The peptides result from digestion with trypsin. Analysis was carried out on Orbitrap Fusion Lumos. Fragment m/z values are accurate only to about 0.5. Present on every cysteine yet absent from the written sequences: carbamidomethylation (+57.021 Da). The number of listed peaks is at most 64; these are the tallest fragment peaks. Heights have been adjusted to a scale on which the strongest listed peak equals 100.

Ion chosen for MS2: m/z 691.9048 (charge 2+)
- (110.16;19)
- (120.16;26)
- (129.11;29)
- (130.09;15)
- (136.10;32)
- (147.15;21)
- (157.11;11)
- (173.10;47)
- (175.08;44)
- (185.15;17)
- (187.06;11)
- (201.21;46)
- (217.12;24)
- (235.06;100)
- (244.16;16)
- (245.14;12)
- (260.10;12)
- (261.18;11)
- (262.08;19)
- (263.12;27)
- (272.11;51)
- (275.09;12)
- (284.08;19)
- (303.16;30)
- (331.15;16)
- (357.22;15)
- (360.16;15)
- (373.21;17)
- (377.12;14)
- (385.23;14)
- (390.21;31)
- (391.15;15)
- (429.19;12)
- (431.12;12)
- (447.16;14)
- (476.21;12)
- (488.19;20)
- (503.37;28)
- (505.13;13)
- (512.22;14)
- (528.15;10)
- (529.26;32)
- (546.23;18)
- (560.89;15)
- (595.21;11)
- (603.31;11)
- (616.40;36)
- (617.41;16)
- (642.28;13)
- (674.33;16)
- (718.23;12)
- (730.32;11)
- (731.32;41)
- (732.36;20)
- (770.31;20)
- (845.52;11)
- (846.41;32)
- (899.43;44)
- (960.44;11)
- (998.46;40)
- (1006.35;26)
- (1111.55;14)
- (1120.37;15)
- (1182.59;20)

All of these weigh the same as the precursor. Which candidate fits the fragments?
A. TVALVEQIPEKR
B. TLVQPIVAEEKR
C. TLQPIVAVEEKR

It is A, TVALVEQIPEKR.

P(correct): 99%
Ion assignments: 175.08 (y(1)), 303.16 (y(2)), 529.26 (y(4)), 642.28 (y(5)), 770.31 (y(6)), 899.43 (y(7)), 998.46 (y(8)), 1111.55 (y(9)), 1182.59 (y(10)), 201.21 (b(2)), 272.11 (b(3)), 385.23 (b(4)), 157.11 (y(1)-18), 512.22 (y(4)-17), 595.21 (b(6)-18), 173.10 (a(2)), 244.16 (a(3)), 357.22 (a(4))